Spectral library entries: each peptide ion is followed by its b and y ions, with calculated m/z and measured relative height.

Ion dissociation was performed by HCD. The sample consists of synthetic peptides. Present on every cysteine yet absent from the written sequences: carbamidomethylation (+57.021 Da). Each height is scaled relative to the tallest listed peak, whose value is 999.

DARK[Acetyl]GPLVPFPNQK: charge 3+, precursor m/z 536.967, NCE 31
1) 147.113: 20 (y1)
2) 275.171: 40 (y2)
3) 285.653: 30 (b5^2)
4) 334.180: 330 (b6^2)
5) 343.172: 10 (b3)
6) 365.698: 360 (y6^2)
7) 389.214: 40 (y3)
8) 390.722: 230 (b7^2)
9) 440.256: 60 (b8^2)
10) 486.267: 909 (y4)
11) 513.278: 20 (b4)
12) 570.299: 140 (b5)
13) 633.336: 150 (y5)
14) 730.388: 999 (y6)
15) 780.436: 659 (b7)
16) 829.457: 70 (y7)
17) 879.505: 350 (b8)
18) 942.541: 10 (y8)

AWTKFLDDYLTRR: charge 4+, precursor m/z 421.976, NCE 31
1) 175.119: 140 (y1)
2) 258.124: 80 (b2)
3) 273.180: 20 (y4^2)
4) 354.711: 360 (y5^2)
5) 400.212: 30 (y9^3)
6) 412.225: 260 (y6^2)
7) 432.268: 10 (y3)
8) 442.910: 60 (y10^3)
9) 469.738: 220 (y7^2)
10) 476.593: 90 (y11^3)
11) 526.280: 210 (y8^2)
12) 538.619: 80 (y12^3)
13) 599.814: 999 (y9^2)
14) 634.335: 20 (b5)
15) 663.862: 140 (y10^2)
16) 708.415: 30 (y5)
17) 714.386: 110 (y11^2)

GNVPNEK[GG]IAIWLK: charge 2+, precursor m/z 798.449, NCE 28
1) 147.113: 60 (y1)
2) 172.072: 190 (b2)
3) 260.197: 50 (y2)
4) 271.140: 70 (b3)
5) 446.276: 100 (y3)
6) 559.360: 30 (y4)
7) 611.278: 20 (b6)
8) 630.397: 40 (y5)
9) 663.382: 999 (y10^2)
10) 712.917: 120 (y11^2)
11) 743.481: 40 (y6)
12) 966.500: 20 (b8)
13) 985.619: 30 (y7)
14) 1037.537: 10 (b9)
15) 1114.662: 40 (y8)
16) 1150.621: 30 (b10)
17) 1228.705: 40 (y9)
18) 1325.758: 290 (y10)
19) 1336.701: 20 (b11)

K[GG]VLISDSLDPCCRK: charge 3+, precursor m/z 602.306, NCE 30
1) 147.113: 60 (y1)
2) 342.214: 120 (b2)
3) 360.668: 999 (y5^2)
4) 418.181: 50 (y6^2)
5) 455.298: 130 (b3)
6) 463.245: 50 (y3)
7) 474.723: 40 (y7^2)
8) 518.239: 140 (y8^2)
9) 568.382: 130 (b4)
10) 575.753: 50 (y9^2)
11) 619.269: 300 (y10^2)
12) 623.275: 90 (y4)
13) 675.811: 290 (y11^2)
14) 720.328: 849 (y5)
15) 732.353: 819 (y12^2)
16) 770.441: 100 (b6)
17) 781.887: 130 (y13^2)
18) 835.355: 200 (y6)
19) 857.473: 160 (b7)
20) 1035.471: 60 (y8)
21) 1085.584: 60 (b9)
22) 1237.530: 110 (y10)

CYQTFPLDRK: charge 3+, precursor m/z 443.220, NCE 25
1) 152.111: 40 (y2^2)
2) 303.214: 50 (y2)
3) 314.692: 649 (y5^2)
4) 324.101: 90 (b2)
5) 388.227: 60 (y6^2)
6) 418.241: 130 (y3)
7) 438.751: 60 (y7^2)
8) 452.160: 130 (b3)
9) 502.780: 100 (y8^2)
10) 531.325: 200 (y4)
11) 553.208: 380 (b4)
12) 584.311: 70 (y9^2)
13) 628.378: 999 (y5)
14) 700.276: 40 (b5)
15) 775.446: 30 (y6)
16) 876.494: 20 (y7)